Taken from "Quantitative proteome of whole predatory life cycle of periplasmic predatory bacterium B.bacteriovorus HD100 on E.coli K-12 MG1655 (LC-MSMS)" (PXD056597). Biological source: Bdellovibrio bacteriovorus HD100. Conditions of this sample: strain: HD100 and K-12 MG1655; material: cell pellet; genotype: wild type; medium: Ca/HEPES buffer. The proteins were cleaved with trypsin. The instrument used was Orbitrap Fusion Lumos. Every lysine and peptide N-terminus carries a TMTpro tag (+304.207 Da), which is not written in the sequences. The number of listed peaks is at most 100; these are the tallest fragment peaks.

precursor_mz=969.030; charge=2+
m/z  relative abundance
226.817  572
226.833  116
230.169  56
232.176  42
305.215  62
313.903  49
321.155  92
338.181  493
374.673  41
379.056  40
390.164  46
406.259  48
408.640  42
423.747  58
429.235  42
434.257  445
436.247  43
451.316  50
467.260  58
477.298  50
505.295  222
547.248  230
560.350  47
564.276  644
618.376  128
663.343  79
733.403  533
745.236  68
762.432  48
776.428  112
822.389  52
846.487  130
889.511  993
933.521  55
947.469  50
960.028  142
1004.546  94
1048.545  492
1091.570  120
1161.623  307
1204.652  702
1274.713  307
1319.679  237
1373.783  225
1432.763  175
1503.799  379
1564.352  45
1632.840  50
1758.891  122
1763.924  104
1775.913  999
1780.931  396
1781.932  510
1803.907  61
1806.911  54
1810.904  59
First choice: EALDLSDLLVPEYR (99%)
Molecular formula: C81[13C]7H142N18[15N]2O28
Calculated mass: 1936.0478 Da
Intensity explained: 66%
Bond coverage: 11 of 13
Observed mass: 1936.045 Da
Residues whose order the peaks leave open: P11-E12, Y13-R14
Ions assigned: cleaved tag at 305.215, y2-17 at 321.155, y2 at 338.181, PEY internal at 390.164, a1 at 406.259, LDLS internal at 429.235, b1 at 434.257, a2 at 477.298, b2 at 505.295, y4-17 at 547.248, y4 at 564.276, b3 at 618.376, y5 at 663.343, b4 at 733.403, y6 at 776.428, b5 at 846.487, y7 at 889.511, b6 at 933.521, parent-18^2 at 960.028, y8 at 1004.546, b7 at 1048.545, y9 at 1091.570, b8 at 1161.623, y10 at 1204.652, b9 at 1274.713, y11 at 1319.679, b10 at 1373.783, y12 at 1432.763, y13 at 1503.799